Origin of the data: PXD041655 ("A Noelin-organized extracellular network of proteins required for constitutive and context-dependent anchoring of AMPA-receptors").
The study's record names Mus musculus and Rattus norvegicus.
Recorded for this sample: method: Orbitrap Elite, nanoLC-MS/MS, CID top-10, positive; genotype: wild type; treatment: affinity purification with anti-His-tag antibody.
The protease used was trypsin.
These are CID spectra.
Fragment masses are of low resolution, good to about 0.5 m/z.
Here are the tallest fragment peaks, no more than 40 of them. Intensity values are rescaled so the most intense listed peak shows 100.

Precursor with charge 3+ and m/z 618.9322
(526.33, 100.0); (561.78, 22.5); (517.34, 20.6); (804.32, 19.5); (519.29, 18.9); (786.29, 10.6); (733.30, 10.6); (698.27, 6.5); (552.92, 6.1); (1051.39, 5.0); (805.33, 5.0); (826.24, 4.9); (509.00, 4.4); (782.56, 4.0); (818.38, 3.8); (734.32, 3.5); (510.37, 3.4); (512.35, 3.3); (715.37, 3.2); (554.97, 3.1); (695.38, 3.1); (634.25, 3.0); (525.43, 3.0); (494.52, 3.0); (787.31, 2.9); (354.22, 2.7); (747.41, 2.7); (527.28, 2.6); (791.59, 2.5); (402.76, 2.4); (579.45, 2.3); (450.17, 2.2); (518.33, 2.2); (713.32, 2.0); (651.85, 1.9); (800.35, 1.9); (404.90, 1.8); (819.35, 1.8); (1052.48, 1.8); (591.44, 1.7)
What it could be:
#1 C[Carbamidomethyl]IC[Carbamidomethyl]TVVAPQQTM[Oxidation]C[Carbamidomethyl]S[Formyl]R (prob. 80%)
#2 C[Carbamidomethyl]IC[Carbamidomethyl]TVVAPQQT[Formyl]M[Oxidation]C[Carbamidomethyl]SR (prob. 10%)
Precursor neutral mass: 1853.775 Da
Labelled peaks for the leading candidate:
(526.33, 100.0) (y8^2); (561.78, 22.5) (y9^2); (517.34, 20.6) (y8-18^2); (804.32, 19.5) (b7); (519.29, 18.9) (unassigned); (786.29, 10.6) (b7-18); (733.30, 10.6) (b6); (698.27, 6.5) (y5); (552.92, 6.1) (unassigned); (1051.39, 5.0) (y8); (805.33, 5.0) (b7+i); (826.24, 4.9) (y6); (509.00, 4.4) (unassigned); (782.56, 4.0) (unassigned); (818.38, 3.8) (unassigned); (734.32, 3.5) (b6+i); (510.37, 3.4) (unassigned); (512.35, 3.3) (unassigned); (715.37, 3.2) (b6-18); (554.97, 3.1) (unassigned); (695.38, 3.1) (unassigned); (634.25, 3.0) (b5); (525.43, 3.0) (unassigned); (494.52, 3.0) (unassigned); (787.31, 2.9) (b7-18+i); (354.22, 2.7) (unassigned); (747.41, 2.7) (unassigned); (527.28, 2.6) (unassigned); (791.59, 2.5) (unassigned); (402.76, 2.4) (b7^2); (579.45, 2.3) (b10^2); (450.17, 2.2) (y3); (518.33, 2.2) (unassigned); (713.32, 2.0) (unassigned); (651.85, 1.9) (unassigned); (800.35, 1.9) (unassigned); (404.90, 1.8) (unassigned); (819.35, 1.8) (unassigned); (1052.48, 1.8) (y8+i); (591.44, 1.7) (unassigned)